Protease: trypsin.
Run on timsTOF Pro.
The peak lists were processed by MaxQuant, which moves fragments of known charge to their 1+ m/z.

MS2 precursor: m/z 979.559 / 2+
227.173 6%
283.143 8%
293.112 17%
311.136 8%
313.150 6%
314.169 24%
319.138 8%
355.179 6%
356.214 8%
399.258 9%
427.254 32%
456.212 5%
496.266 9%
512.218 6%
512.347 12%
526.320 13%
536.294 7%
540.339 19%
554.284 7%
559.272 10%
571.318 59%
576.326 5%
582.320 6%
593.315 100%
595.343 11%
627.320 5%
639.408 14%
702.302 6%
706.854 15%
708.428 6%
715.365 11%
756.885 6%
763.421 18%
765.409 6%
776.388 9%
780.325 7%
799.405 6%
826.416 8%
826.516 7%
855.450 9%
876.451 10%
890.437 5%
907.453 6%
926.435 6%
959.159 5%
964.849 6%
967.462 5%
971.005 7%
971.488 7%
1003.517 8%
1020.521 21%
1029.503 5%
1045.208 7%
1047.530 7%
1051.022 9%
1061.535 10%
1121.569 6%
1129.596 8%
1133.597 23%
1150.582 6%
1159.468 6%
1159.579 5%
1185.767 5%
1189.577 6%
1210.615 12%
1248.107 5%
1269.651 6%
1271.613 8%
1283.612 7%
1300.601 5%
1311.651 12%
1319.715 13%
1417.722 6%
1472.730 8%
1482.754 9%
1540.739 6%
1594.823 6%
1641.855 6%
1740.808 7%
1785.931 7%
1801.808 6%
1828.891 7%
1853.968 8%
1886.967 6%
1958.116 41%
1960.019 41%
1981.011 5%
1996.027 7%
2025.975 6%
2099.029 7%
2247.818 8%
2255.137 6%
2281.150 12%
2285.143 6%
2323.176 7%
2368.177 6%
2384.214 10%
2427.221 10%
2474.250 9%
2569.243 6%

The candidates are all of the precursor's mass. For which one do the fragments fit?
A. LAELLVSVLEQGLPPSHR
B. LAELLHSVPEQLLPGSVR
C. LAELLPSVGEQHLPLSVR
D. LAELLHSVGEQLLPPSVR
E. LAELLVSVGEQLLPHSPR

(A)
Matched b and y ions by option: 10 for A, 3 for B, 3 for C, 3 for D and 8 for E.

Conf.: 99%
Peak labels: 496.266 = y4+ | 593.315 = y5+ | 763.421 = y7+ | 1020.521 = y9+ | 1133.597 = y10+ | 1319.715 = y12+ | 314.169 = b3+ | 427.254 = b4+ | 540.339 = b5+ | 639.408 = b6+ | 708.428 = b7-H2O+ | 399.258 = a4+ | 512.347 = a5+ | 1958.116 = precursor+